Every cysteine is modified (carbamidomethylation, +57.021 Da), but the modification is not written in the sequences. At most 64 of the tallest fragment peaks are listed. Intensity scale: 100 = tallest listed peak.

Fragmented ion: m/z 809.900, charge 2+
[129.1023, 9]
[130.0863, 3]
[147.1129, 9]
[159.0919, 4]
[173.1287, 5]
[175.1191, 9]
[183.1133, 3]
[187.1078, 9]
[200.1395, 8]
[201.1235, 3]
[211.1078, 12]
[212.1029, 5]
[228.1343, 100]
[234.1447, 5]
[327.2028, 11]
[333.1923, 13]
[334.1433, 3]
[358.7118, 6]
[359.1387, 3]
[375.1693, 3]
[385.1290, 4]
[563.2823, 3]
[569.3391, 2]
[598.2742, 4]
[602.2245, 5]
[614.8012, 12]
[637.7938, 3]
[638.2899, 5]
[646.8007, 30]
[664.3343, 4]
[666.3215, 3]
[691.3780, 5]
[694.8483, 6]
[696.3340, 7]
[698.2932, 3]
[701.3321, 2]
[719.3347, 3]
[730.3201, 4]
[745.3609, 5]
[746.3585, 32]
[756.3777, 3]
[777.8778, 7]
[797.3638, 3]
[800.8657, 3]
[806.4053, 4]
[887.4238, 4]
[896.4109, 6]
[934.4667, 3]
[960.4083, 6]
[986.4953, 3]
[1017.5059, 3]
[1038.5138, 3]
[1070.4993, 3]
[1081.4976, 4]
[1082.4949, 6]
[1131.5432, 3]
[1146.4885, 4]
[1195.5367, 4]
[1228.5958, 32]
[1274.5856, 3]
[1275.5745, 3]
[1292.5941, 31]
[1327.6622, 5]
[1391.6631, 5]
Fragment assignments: 228.1343: b2, 1228.5958: y10-CH4SO, 1292.5941: y10, 646.8007: y10^2, 333.1923: y2, 211.1078: b2-NH3, 614.8012: y10-CH4SO^2, 327.2028: b3, 129.1023: y1-H2O, 147.1129: y1, 200.1395: a2, 696.3340: y11^2, 212.1029: int(PN), 691.3780: y5, 1327.6622: y11-CH4SO, 602.2245: int(PNM(ox)QD), 638.2899: y10-NH3^2, 1391.6631: y11, 159.0919: imm(W), 1195.5367: y9, 598.2742: y9^2, 1081.4976: y8, 806.4053: y6, 664.3343: y11-CH4SO^2, 730.3201: int(PNM(ox)QDK), 130.0863: y1-NH3, 934.4667: y7, 1275.5745: y10-NH3, 1274.5856: y10-H2O, 563.2823: y4, 359.1387: int(PNM(ox)), 1131.5432: y9-CH4SO, 637.7938: y10-H2O^2, 1017.5059: y8-CH4SO
Best hit: VQVPNM(ox)QDKTEWK [0.99]
Modified residues: oxidation on M6
Formula: C70H111N19O23S
Calculated mass: 1617.7821 Da
Matched intensity: 70%
Backbone bonds with an ion: 10 of 12
Organism: Homo sapiens
Residues whose order the peaks leave open: V1-Q2, T10-E11

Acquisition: Sample: Homo sapiens. Experimental condition: clinical group: histologically normal; time: fetal; material: gut; extract: basic reversed-phase peptide fractionation; method: basic reversed-phase fractionation, LTQ Orbitrap Elite; fraction: 06. The digesting enzyme was trypsin. These are HCD spectra.